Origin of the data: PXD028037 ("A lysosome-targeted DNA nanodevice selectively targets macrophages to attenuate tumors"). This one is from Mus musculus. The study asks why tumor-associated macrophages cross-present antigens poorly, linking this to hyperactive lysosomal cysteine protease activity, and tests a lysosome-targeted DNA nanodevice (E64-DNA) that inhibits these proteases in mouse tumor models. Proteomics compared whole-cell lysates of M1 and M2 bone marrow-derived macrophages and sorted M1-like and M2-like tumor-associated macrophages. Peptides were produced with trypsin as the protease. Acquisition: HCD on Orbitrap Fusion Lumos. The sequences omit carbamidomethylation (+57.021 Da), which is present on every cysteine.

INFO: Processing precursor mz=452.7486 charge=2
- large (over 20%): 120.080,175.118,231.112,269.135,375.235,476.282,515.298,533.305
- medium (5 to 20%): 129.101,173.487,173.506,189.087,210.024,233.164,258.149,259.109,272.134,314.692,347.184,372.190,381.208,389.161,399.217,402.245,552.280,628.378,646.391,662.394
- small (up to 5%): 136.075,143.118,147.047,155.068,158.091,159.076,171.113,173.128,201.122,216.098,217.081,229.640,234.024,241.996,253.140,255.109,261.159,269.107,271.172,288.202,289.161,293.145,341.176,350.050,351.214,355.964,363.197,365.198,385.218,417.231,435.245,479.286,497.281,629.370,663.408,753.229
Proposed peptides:
* [-17.0265]-QFLGTSLR, 0.99
Modifications: cyclisation to pyroglutamate on the N-terminus; Theoretical neutral mass: 903.4814 Da; Share of listed intensity explained: 65%; Bonds covered: 6 of 7; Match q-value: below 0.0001; Protein match: N-acetylgalactosamine-6-sulfatase (Galns, Q571E4); Position in protein: 242-249; Taxon: Mus musculus; Order not fixed by the main ion series: Q1-F2
Peak labels:
* 175.118 = y1
* 288.202 = y2
* 375.235 = y3
* 476.282 = y4
* 533.305 = y5
* 646.391 = y6
* 259.109 = b2
* 372.190 = b3
* 158.091 = y1-NH3
* 271.172 = y2-NH3
* 229.640 = y4-H2O 2+
* 515.298 = y5-H2O
* 258.149 = y5-H2O 2+
* 628.378 = y6-H2O
* 629.370 = y6-NH3
* 314.692 = y6-H2O 2+
* 231.112 = a2
* 143.118 = int(LG-CO)
* 159.076 = int(GT)
* 171.113 = int(LG)
* 173.128 = int(SL-CO)
* 189.087 = int(TS)
* 201.122 = int(SL)
* 233.164 = int(FL-CO)
* 261.159 = int(FL)
* 120.080 = imm F